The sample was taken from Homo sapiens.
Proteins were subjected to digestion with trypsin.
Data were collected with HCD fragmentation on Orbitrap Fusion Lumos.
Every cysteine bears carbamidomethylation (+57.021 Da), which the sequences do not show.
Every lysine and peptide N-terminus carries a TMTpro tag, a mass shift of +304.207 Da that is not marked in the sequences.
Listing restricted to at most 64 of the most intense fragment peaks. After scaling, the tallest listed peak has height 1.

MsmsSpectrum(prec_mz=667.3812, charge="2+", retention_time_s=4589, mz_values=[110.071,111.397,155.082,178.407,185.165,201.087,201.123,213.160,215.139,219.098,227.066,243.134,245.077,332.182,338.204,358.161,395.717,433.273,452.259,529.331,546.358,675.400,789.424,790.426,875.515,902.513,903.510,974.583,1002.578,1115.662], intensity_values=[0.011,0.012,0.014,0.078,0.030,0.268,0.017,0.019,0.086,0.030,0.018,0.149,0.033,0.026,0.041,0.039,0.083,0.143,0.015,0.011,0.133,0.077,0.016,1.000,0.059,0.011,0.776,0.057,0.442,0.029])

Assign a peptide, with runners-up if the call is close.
{"QLEDLVIEA": "99%"}

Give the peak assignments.
185.165 int(LV-CO), 201.087 y2-H2O, 213.160 int(LV), 215.139 int(LE-CO), 219.098 y2, 227.066 int(ED-H2O), 243.134 int(LE), 245.077 int(ED), 332.182 y3, 358.161 int(LED), 433.273 b1, 529.331 b2-NH3, 546.358 b2, 675.400 b3, 790.426 b4, 875.515 a5, 903.510 b5, 974.583 a6, 1002.578 b6, 1115.662 b7

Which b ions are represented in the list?
b1, b2, b3, b4, b5, b6 and b7.

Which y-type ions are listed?
y2 and y3.

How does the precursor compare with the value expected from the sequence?
Theory gives m/z 667.3803; the error is then +1.3 ppm.

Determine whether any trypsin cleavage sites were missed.
No, none.